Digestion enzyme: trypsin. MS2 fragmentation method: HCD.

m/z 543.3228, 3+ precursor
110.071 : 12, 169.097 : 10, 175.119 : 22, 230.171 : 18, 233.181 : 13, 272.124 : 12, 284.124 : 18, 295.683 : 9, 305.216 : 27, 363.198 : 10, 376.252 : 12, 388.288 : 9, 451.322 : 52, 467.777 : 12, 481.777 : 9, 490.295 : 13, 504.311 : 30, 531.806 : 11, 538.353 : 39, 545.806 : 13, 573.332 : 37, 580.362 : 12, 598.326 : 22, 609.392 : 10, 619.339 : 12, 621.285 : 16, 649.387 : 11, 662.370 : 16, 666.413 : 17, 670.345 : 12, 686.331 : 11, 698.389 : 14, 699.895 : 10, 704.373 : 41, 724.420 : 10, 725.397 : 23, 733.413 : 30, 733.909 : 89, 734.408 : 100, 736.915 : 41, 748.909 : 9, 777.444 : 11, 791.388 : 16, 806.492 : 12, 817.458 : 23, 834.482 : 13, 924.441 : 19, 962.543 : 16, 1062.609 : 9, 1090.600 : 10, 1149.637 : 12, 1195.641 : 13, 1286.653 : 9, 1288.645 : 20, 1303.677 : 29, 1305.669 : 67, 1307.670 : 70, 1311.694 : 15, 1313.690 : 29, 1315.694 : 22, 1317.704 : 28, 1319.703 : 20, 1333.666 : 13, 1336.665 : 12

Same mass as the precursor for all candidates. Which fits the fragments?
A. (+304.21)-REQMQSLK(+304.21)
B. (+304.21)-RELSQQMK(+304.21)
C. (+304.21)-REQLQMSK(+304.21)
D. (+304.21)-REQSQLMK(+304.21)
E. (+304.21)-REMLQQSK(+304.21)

E, which is (+304.21)-REMLQQSK(+304.21).

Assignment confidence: 98%
Fragment annotation: 451.322 y1 | 538.353 y2 | 666.413 y3 | 295.683 b2(2+) | 834.482 b4 | 962.543 b5 | 481.777 b5(2+) | 1090.600 b6 | 545.806 b6(2+) | 649.387 y3-NH3 | 777.444 y4-NH3 | 1149.637 y7-H2O | 573.332 b2-NH3 | 704.373 b3-NH3 | 817.458 b4-NH3 | 806.492 a4 | 1062.609 a6 | 305.216 whole tag